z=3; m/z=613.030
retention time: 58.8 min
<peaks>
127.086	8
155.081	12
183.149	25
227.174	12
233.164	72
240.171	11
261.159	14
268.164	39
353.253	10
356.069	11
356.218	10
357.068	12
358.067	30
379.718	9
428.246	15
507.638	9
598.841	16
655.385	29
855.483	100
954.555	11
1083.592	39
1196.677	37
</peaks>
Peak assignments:
mz,ion
855.483,y7
233.164,a2
1083.592,y9
268.164,LGP internal
1196.677,y10
655.385,y11++
598.841,y10++
428.246,y7++
261.159,b2
155.081,GP internal
227.174,II internal
954.555,y8
356.218,IIE internal
379.718,y6++
127.086,GP-CO internal
What it could be:
- FLGPIIIEVPHFVSLR, 0.90
Molecular formula: C90H141N21O20
Precursor neutral mass: 1836.068 Da

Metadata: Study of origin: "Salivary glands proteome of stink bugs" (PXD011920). Sample conditions: material: salivary glands (mature females); extract: soluble protein, trypsin digest. Protease: trypsin. These spectra were measured on Q Exactive Plus.